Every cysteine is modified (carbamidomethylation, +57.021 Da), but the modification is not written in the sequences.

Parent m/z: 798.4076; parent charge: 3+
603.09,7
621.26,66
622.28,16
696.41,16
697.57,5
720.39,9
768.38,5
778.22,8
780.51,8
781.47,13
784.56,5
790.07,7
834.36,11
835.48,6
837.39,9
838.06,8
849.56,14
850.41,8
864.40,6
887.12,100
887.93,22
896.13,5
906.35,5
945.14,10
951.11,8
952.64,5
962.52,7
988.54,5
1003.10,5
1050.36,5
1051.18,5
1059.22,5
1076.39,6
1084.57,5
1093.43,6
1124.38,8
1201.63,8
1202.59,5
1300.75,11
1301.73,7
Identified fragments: b15^2+ = 887.12; y5 = 621.26; y5 13C = 622.28; b6 = 696.41; y14^2+ = 849.56; y7 = 834.36; b11 = 1300.75; y6 = 720.39; b14^2+ = 837.39; b10 = 1201.63; b19^2+ = 1124.38; b13^2+ = 780.51; b11 13C = 1301.73; y9 = 1093.43; y7 13C = 835.48; y9-NH3 = 1076.39; b10 13C = 1202.59; b6 13C = 697.57
Assignment: LLDQIIYQDVVMQNVPDDFK
Conf.: 90%
Molecular formula: C108H169N25O34S
Calculated monoisotopic mass: 2392.1984 Da
Precursor mass error: +1.1 ppm
Measured neutral mass: 2392.201 Da

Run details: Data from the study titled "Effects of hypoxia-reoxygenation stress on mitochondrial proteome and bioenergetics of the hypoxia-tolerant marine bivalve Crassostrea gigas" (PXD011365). Taxonomy: Magallana gigas. Gill mitochondria isolated; total proteins separated by 1D PAGE and in-gel trypsin digested (LTQ Orbitrap Classic), or phosphoproteins enriched with Pro-Q Diamond, short 1D PAGE cleanup, in-gel digestion, StageTips; C18 nanoLC, data-dependent CID MS/MS on LTQ Orbitrap Velos. Proteins were proteolysed with trypsin. The fragment scans are low resolution (about ±0.5 m/z).